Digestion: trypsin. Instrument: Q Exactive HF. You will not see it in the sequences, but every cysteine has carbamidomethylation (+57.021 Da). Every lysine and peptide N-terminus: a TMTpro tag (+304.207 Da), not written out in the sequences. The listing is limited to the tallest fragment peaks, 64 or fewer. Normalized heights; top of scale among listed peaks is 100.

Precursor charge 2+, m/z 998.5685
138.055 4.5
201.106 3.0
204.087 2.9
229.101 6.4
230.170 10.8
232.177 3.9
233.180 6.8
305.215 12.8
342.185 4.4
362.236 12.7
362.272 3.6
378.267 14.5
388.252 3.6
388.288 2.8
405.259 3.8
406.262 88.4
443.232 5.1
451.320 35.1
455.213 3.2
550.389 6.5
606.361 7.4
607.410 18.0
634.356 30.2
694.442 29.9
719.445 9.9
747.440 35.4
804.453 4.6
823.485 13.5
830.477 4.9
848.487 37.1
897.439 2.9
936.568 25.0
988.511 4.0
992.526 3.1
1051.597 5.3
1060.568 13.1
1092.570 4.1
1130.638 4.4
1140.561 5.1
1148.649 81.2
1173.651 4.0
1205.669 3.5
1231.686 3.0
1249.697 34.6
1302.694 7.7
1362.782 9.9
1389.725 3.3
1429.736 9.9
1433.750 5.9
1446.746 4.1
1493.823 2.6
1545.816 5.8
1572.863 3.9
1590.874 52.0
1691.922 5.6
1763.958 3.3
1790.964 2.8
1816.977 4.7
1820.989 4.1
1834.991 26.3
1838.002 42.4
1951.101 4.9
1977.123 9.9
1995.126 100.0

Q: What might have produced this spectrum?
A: TPMITPDLESGVK (0.99)

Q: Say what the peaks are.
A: 201.106 PM-CO internal; 229.101 PM internal; 305.215 intact tag; 342.185 PMI internal; 378.267 a1; 406.262 b1; 443.232 PMIT internal; 451.320 y1; 455.213 PDLE internal; 550.389 y2; 606.361 a3; 607.410 y3; 634.356 b3; 694.442 y4; 719.445 a4; 747.440 b4; 823.485 y5; 830.477 b5-H2O; 848.487 b5; 936.568 y6; 1051.597 y7; 1060.568 b7; 1130.638 y8-H2O; 1148.649 y8; 1173.651 b8; 1231.686 y9-H2O; 1249.697 y9; 1302.694 b9; 1362.782 y10; 1389.725 b10; 1446.746 b11; 1493.823 y11; 1545.816 b12; 1572.863 y12-H2O; 1590.874 y12

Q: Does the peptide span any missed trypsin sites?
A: The peptide contains none.